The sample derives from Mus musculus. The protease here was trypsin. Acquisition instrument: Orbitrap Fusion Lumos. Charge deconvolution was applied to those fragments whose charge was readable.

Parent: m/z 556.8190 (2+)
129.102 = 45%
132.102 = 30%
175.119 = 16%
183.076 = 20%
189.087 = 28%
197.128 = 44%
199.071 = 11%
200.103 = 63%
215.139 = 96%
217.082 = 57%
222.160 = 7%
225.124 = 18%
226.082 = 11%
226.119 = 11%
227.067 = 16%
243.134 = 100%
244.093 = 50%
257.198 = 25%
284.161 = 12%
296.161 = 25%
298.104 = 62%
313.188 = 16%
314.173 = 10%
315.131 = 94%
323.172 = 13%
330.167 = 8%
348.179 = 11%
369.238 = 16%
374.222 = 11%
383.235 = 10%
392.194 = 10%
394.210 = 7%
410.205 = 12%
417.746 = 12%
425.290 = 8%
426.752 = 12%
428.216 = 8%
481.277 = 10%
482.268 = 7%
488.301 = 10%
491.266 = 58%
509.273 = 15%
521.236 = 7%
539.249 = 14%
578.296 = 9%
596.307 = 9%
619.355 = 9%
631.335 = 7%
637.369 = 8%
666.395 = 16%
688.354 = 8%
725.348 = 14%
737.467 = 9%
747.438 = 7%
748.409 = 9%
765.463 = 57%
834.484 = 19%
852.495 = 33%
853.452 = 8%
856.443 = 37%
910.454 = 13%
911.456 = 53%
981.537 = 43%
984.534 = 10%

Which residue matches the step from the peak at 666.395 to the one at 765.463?
The residue mass of valine (V) is 99.068, which matches the gap of 99.068.

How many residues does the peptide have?
11 residues in total.

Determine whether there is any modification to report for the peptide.
No reportable modification.

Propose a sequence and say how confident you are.
1. KKPAGPSVSEL: firm, 99%

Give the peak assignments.
y(1): 132.102
y(3): 348.179
y(6): 631.335
y(7): 688.354
y(9): 856.443
y(10): 984.534
b(2): 257.198
b(4): 425.290
b(7): 666.395
b(8): 765.463
b(8) 2+: 383.235
b(9): 852.495
b(9) 2+: 426.752
b(10): 981.537
y(2)-H2O: 243.134
y(3)-H2O: 330.167
b(9)-H2O: 834.484
b(9)-H2O 2+: 417.746
b(10)-H2O 2+: 482.268
a(8): 737.467
PAG internal: 226.119
PSV internal: 284.161
PAGP internal: 323.172
PAGPS internal: 410.205
PAGPSV internal: 509.273